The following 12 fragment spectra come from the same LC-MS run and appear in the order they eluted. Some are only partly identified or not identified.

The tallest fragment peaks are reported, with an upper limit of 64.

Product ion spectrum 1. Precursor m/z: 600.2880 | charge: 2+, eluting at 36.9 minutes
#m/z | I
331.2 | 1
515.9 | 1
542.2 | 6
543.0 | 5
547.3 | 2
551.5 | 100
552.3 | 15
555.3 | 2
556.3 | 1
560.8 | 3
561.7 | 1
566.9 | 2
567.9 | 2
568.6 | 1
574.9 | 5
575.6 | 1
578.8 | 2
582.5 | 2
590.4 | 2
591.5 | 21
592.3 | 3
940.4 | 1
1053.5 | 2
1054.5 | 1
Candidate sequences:
1. VRTES(ph)SEALK - 0.60
2. VRT(ph)ESSEALK - 0.25
3. VRTESS(ph)EALK - 0.05
The site of the modification is ambiguous.
Identified fragments for the first candidate:
y5: 547.3
b8: 940.4
b9: 1053.5
b5-98: 555.3
prec-98^2: 551.5
prec-18^2: 591.5
b9 iso1: 1054.5

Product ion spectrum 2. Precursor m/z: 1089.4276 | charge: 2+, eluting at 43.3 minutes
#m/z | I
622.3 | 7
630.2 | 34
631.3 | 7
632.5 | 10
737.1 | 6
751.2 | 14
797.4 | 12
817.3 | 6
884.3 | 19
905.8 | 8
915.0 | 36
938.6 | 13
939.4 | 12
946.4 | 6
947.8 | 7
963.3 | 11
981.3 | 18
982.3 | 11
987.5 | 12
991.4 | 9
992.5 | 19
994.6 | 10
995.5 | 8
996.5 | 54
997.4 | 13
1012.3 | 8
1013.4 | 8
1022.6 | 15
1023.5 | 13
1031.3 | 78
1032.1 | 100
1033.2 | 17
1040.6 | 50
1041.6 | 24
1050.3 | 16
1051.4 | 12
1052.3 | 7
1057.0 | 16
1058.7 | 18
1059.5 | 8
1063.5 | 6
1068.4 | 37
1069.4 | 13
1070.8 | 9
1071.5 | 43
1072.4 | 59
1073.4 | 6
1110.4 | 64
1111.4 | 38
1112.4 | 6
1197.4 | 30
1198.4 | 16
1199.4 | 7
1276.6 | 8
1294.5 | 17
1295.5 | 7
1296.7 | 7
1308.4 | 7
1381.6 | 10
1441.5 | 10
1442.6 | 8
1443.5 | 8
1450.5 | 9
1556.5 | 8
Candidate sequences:
1. SVYSGQDDESPESS(ph)PEEQK - 0.98
Formula: C85H129N22O43P
Mass error: +3.9 ppm
Identified fragments:
y5: 630.2
y6: 797.4
y7: 884.3
y8: 1013.4
y9: 1110.4
y10: 1197.4
y12: 1441.5
y13: 1556.5
y16^2: 915.0
y17^2: 996.5
b6: 622.3
b7: 737.1
b9: 981.3
b10: 1068.4
b12: 1294.5
b13: 1381.6
y9-98: 1012.3
y11-18: 1308.4
y16-18^2: 905.8
y17-18^2: 987.5
b9-18: 963.3
b10-18: 1050.3
b14-98: 1450.5
prec-98^2: 1040.6
y5 iso1: 631.3
b9 iso1: 982.3
b10-18 iso1: 1051.4
b10 iso1: 1069.4
y9 iso1: 1111.4
y10 iso1: 1198.4
b12 iso1: 1295.5
y12 iso1: 1442.6

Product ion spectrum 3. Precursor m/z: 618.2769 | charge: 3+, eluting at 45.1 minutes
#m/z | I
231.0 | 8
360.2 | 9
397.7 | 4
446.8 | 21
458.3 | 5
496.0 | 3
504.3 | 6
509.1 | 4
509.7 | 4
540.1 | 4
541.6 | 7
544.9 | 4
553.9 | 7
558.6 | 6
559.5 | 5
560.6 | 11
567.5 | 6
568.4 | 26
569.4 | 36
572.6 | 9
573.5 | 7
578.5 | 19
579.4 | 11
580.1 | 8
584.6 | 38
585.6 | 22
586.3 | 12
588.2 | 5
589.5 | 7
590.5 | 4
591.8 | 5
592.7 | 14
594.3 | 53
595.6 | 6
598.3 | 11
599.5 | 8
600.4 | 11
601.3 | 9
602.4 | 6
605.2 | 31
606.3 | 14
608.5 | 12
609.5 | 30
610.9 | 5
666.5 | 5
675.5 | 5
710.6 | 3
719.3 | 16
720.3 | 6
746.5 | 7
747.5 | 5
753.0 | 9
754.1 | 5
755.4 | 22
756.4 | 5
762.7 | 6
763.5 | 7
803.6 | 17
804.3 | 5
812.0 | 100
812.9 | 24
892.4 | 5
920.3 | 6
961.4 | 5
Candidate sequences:
1. TELC(cam)ENVDPNS(ph)PAAKK - 0.90
Formula: C73H122N21O31PS
Mass error: +0.8 ppm
Identified fragments:
y8: 892.4
y8^2: 446.8
y10^2: 553.9
y11^2: 610.9
y12^2: 675.5
y13^2: 755.4
y14^2: 812.0
y15^3: 584.6
b2: 231.0
b8: 961.4
y8-98^2: 397.7
a5: 605.2

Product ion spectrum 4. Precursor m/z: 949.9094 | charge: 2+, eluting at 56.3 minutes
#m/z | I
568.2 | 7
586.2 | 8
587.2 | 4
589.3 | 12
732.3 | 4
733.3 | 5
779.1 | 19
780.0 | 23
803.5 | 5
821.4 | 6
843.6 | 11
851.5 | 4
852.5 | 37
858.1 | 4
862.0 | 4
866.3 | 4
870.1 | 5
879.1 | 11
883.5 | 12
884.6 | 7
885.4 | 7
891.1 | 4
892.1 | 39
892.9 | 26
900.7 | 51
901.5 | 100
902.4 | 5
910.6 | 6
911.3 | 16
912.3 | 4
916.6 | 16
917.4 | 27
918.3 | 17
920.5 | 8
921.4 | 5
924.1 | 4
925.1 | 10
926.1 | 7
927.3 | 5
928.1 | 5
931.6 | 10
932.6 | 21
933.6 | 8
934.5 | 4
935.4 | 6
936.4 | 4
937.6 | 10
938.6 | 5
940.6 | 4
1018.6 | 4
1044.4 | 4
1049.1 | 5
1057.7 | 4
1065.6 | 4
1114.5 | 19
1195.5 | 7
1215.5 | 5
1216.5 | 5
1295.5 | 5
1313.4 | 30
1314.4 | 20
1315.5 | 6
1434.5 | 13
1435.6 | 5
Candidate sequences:
1. WGQTLPTTSS(ph)TDEGNPK - 0.50
2. WGQTLPTTSST(ph)DEGNPK - 0.25
3. WGQTLPTTS(ph)STDEGNPK - 0.10
4. none of these - 0.15
The site of the modification is ambiguous.
Identified fragments for the first candidate:
y12: 1313.4
b5: 586.2
b8: 885.4
y9-98: 916.6
y12-98: 1215.5
y12-18: 1295.5
b5-18: 568.2
prec-98^2: 900.7
b5 iso1: 587.2
y12 iso1: 1314.4

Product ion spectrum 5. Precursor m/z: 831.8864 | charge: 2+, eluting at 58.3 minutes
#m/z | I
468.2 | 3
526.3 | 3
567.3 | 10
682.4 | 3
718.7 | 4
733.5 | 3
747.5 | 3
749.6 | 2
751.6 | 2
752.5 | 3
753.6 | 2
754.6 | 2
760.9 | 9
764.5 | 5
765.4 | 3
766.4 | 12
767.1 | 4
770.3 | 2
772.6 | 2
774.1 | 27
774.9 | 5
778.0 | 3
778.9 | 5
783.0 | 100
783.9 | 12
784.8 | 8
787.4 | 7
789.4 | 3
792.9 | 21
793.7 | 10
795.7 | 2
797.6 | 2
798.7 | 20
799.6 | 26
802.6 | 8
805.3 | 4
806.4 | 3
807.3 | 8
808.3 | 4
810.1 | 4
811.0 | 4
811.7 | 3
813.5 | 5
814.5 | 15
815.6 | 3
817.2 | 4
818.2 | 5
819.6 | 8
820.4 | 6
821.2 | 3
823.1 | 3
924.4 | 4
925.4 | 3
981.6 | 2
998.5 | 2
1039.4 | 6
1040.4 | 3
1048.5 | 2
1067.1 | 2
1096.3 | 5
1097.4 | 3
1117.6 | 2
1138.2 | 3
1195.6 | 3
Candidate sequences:
1. KSQS(ph)IDEIDVGTYK - 0.55
2. KS(ph)QSIDEIDVGTYK - 0.40
The site of the modification is ambiguous.
Identified fragments for the first candidate:
y4: 468.2
y5: 567.3
y6: 682.4
y8: 924.4
y9: 1039.4
b9: 1096.3
b10: 1195.6
b5-98: 526.3
b7-98: 770.3
b9-98: 998.5
prec-98^2: 783.0
y9 iso1: 1040.4

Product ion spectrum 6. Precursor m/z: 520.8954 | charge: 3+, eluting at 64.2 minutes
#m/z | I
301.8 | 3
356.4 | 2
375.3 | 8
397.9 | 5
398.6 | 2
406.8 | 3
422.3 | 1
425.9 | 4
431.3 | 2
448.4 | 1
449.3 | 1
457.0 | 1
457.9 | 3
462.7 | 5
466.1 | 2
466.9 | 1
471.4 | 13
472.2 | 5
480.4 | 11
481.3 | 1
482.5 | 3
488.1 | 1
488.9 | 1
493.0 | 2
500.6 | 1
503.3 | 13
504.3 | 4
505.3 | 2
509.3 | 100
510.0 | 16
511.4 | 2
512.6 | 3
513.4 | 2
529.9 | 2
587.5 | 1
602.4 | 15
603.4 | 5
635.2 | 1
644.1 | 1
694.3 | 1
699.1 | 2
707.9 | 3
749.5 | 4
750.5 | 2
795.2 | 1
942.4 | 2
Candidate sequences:
1. QHS(ph)YDTFVDLQK - 0.55
2. QHSY(ph)DTFVDLQK - 0.45
The site of the modification is ambiguous.
Identified fragments for the first candidate:
y4: 503.3
y5: 602.4
y5^2: 301.8
y6: 749.5
y6^2: 375.3
y7^2: 425.9
b6^2: 406.8
b7^2: 480.4
b7-98^2: 431.3
b7-18^2: 471.4
y4 iso1: 504.3
y5 iso1: 603.4

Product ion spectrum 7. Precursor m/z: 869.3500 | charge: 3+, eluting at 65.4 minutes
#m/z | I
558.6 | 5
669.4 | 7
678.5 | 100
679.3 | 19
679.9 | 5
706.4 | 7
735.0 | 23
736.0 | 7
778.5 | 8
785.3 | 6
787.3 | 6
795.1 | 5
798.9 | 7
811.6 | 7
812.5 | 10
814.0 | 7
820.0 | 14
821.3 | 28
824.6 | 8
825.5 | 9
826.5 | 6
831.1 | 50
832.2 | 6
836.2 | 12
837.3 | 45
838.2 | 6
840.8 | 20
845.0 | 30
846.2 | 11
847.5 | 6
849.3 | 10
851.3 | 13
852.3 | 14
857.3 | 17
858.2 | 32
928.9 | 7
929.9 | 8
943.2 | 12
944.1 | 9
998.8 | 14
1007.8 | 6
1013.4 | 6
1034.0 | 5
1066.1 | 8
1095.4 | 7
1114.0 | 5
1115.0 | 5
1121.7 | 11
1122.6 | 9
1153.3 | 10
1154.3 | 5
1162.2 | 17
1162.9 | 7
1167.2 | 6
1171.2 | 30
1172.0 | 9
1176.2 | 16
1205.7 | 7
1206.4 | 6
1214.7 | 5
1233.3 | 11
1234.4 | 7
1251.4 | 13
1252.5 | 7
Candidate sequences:
1. TLS(ph)QS(ph)SESGTLPSGPPGHTMEVSC(cam) - 0.20
2. TLS(ph)QSS(ph)ESGTLPSGPPGHTMEVSC(cam) - 0.20
3. T(ph)LSQS(ph)SESGTLPSGPPGHTMEVSC(cam) - 0.10
4. T(ph)LS(ph)QSSESGTLPSGPPGHTMEVSC(cam) - 0.10
5. none of these - 0.40
The site of the modification is ambiguous.
Identified fragments for the first candidate:
y13^2: 678.5
y14^2: 735.0
y15^2: 785.3
y16^2: 814.0
y17^2: 857.3
b11: 1251.4
b21^2: 1121.7
b22^2: 1171.2
b23^2: 1214.7
b11-18: 1233.3
b20-98^2: 1007.8
b22-18^2: 1162.2
b11 iso1: 1252.5

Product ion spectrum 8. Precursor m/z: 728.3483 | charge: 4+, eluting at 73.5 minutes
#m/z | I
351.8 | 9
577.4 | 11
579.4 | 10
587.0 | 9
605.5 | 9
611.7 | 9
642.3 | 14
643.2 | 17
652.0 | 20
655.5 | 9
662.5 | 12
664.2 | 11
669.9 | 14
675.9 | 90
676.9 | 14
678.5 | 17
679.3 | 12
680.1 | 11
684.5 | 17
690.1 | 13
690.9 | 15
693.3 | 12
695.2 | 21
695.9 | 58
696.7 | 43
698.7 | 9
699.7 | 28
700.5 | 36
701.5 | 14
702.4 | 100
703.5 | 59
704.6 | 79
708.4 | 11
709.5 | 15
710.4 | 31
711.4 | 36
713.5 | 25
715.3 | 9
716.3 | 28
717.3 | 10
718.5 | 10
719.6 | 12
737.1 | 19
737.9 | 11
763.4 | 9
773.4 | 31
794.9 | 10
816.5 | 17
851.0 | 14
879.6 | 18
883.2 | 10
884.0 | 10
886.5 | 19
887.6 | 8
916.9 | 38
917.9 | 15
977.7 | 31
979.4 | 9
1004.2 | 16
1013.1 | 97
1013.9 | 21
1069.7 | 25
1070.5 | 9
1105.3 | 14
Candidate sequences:
1. SEEETS(ph)PLVTHQNPAGPVAIAPELESK - 0.60
2. S(ph)EEETSPLVTHQNPAGPVAIAPELESK - 0.20
3. SEEET(ph)SPLVTHQNPAGPVAIAPELESK - 0.10
The site of the modification is ambiguous.
Identified fragments for the first candidate:
y6: 702.4
y7: 773.4
y8: 886.5
y14^2: 690.1
b15^2: 851.0
b18^2: 977.7
b19^2: 1013.1
b20^2: 1069.7
b21^2: 1105.3
y11^2 or b10^2: 577.4
b16^2 or y17^2: 879.6
y6 iso1: 703.5
y8 iso1: 887.6

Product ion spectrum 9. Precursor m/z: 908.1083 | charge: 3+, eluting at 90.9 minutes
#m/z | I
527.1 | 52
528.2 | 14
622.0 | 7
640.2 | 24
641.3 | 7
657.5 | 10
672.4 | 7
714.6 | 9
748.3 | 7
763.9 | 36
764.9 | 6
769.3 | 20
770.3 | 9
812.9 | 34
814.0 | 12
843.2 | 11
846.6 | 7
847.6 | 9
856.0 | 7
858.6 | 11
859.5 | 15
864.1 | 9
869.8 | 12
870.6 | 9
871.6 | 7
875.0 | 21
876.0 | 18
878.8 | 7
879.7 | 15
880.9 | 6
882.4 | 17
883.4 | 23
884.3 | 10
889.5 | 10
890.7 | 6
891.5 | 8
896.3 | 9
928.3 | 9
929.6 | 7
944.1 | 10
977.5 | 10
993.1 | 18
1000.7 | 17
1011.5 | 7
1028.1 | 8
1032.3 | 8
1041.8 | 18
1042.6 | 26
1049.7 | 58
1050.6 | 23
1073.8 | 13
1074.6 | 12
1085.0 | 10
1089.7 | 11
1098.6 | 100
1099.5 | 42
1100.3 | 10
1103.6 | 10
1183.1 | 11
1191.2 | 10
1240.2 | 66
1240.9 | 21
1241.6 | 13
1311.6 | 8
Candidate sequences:
1. IARLS(ph)S(ph)GEGPVLANVSELELPADPK - 0.99
Formula: C112H190N30O44P2
Mass error: +0.1 ppm
Identified fragments:
y5: 527.1
y6: 640.2
y7: 769.3
y8: 882.4
y9: 1011.5
y12: 1311.6
y14^2: 748.3
y16^2: 846.6
y17^2: 875.0
b15^2: 812.9
b18^2: 977.5
b19^2: 1041.8
b23^2: 1240.2
b12-98^2: 622.0
b13-98^2: 657.5
b14-98^2: 714.6
b19-98^2: 993.1
b20-98^2: 1049.7
y10 or b20^2: 1098.6
b23-98^2 or y22^2: 1191.2
y5 iso1: 528.2
y6 iso1: 641.3
y7 iso1: 770.3

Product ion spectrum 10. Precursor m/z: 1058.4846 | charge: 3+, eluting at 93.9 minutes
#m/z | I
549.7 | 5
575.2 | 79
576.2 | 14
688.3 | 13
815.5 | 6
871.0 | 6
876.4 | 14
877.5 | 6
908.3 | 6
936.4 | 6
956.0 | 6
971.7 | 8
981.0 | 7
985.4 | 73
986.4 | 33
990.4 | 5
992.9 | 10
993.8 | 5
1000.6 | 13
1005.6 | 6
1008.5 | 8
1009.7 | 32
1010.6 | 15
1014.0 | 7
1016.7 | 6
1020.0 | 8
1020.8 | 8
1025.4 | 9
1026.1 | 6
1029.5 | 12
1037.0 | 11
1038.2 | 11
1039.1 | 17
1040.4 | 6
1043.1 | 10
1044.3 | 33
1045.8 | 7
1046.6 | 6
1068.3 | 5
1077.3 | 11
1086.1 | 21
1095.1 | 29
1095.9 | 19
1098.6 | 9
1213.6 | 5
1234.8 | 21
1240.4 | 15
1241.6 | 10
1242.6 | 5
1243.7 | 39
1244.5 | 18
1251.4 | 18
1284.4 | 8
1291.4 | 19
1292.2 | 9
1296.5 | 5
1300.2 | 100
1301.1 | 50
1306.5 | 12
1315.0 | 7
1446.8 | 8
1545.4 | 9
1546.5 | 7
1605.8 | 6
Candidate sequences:
1. S(ph)PQGLSDTGYSSDGISGSLGEIPSLIPSDEK - 0.65
2. SPQGLS(ph)DTGYSSDGISGSLGEIPSLIPSDEK - 0.20
3. SPQGLSDT(ph)GYSSDGISGSLGEIPSLIPSDEK - 0.05
The site of the modification is ambiguous.
Identified fragments for the first candidate:
y5: 575.2
y6: 688.3
y9: 985.4
y10: 1098.6
y10^2: 549.7
y12: 1284.4
y21^2: 1044.3
y26^2: 1306.5
b15: 1545.4
b21^2: 1038.2
b22^2: 1095.1
b25^2: 1243.7
b26^2: 1300.2
b10-18: 1068.3
b19-18^2: 936.4
b21-18^2: 1029.5
b26-98^2: 1251.4
b10 or b22-18^2: 1086.1
y5 iso1: 576.2
y9 iso1: 986.4
b15 iso1: 1546.5

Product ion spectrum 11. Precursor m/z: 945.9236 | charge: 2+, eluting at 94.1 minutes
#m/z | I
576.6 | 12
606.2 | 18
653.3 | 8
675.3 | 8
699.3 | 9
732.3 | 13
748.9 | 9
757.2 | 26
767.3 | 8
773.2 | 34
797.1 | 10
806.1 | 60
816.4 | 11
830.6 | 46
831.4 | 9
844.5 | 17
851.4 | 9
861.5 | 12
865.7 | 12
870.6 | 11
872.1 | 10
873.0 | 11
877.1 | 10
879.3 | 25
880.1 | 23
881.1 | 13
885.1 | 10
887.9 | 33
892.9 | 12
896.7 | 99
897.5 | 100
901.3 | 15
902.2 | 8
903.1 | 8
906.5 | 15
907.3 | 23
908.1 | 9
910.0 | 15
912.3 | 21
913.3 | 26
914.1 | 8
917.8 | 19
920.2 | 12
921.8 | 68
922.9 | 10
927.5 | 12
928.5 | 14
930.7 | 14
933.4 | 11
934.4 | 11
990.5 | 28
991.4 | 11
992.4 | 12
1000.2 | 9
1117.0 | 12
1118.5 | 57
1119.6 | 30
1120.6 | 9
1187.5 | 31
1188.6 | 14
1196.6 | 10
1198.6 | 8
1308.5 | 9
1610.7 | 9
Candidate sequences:
1. FLALMREEGAS(ph)PLDFD - 0.99
Formula: C81H124N19O29PS
Mass error: +2.9 ppm
Identified fragments:
y5: 606.2
y6: 773.2
y8: 901.3
b6: 732.3
b7: 861.5
b8: 990.5
b10: 1118.5
b14: 1610.7
b14^2: 806.1
y6-98: 675.3
b11-98: 1187.5
b13-98^2: 699.3
b15-98^2: 830.6
b7-17 or y7: 844.5
prec-98^2: 896.7
y8 iso1: 902.2
b8 iso1: 991.4
b10 iso1: 1119.6
b11-98 iso1: 1188.6

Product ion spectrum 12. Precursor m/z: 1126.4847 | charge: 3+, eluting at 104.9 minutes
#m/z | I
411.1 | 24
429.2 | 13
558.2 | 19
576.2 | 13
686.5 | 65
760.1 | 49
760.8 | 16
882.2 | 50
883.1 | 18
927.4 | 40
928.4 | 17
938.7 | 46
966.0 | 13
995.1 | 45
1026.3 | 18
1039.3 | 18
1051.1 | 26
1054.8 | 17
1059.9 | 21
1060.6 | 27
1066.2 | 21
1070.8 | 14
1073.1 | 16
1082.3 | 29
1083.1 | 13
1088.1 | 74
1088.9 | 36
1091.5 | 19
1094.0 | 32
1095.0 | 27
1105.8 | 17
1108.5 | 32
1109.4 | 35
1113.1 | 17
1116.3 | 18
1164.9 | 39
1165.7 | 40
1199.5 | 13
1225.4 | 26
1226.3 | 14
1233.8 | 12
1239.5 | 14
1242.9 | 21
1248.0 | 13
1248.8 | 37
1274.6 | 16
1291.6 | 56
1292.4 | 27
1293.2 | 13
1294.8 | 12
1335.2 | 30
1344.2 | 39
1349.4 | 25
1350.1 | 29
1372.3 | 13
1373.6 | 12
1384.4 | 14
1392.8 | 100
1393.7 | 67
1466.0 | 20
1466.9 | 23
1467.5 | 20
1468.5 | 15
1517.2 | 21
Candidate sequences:
1. ESETFSDSS(ph)PIEIIDEFPTFVSAKDDS(ph)PK - 0.90
Formula: C142H215N31O60P2
Mass error: +3.6 ppm
Identified fragments:
y3: 411.1
y8: 927.4
y9: 1026.3
y11: 1274.6
y12^2: 686.5
y15^2: 882.2
y16^2: 938.7
y17^2: 995.1
y18^2: 1059.9
y19^2: 1116.3
y20^2: 1164.9
y21^2: 1248.0
y22^2: 1291.6
y23^2: 1349.4
y24^2: 1392.8
y25^2: 1466.0
y27^3: 1054.8
y22-98^2: 1242.9
b4-18: 429.2
b5-18: 576.2
prec-98^3: 1094.0

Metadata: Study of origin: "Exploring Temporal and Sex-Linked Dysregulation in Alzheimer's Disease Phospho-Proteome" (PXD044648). The sample derives from Mus musculus. Recorded for this sample: material: hippocampus; time: 9 months of age; extract: TiO2-enriched phosphopeptides. Protease for the digest: trypsin. Instrument: LTQ Orbitrap Elite; fragmentation: CID. The fragment scans are low resolution (about ±0.5 m/z).